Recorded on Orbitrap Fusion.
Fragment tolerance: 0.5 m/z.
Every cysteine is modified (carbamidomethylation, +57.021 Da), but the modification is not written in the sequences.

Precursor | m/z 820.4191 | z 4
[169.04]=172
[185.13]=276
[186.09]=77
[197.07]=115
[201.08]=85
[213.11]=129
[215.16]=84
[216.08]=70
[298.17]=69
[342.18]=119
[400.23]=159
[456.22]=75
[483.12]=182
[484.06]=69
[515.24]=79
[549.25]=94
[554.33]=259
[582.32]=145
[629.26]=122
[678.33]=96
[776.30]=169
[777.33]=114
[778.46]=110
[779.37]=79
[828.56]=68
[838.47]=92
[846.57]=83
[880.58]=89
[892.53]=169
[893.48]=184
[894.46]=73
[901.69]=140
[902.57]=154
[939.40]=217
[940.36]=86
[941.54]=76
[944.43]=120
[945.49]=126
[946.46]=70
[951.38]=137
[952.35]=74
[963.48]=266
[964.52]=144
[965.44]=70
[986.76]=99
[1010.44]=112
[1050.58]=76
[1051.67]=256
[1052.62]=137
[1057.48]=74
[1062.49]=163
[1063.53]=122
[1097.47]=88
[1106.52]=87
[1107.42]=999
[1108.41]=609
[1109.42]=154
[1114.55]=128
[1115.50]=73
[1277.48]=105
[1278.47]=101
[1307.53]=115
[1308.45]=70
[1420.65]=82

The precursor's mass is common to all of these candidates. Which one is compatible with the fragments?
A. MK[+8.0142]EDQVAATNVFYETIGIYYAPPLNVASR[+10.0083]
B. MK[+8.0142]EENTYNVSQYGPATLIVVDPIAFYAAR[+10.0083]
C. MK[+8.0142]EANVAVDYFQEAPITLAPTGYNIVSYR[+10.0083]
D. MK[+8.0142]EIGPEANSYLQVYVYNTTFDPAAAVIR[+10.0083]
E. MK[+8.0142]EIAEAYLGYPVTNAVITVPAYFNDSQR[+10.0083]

The answer is E, MK[+8.0142]EIAEAYLGYPVTNAVITVPAYFNDSQR[+10.0083]. How many b and y ions does each candidate match? 4 for A, 3 for B, 4 for C, 4 for D and 18 for E.

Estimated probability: 99%
Marked peaks: 185.13 = y1, 400.23 = y3, 515.24 = y4, 554.33 = y9(2+), 629.26 = y5, 776.30 = y6, 880.58 = b16(2+), 939.40 = y7, 940.36 = y7+i, 944.43 = b8, 986.76 = b18(2+), 1010.44 = y8, 1057.48 = b9, 1097.47 = b10-17, 1107.42 = y9, 1108.41 = y9+i, 1114.55 = b10, 1115.50 = b10+i, 1277.48 = b11, 1278.47 = b11+i, 1307.53 = y11, 1308.45 = y11+i, 1420.65 = y12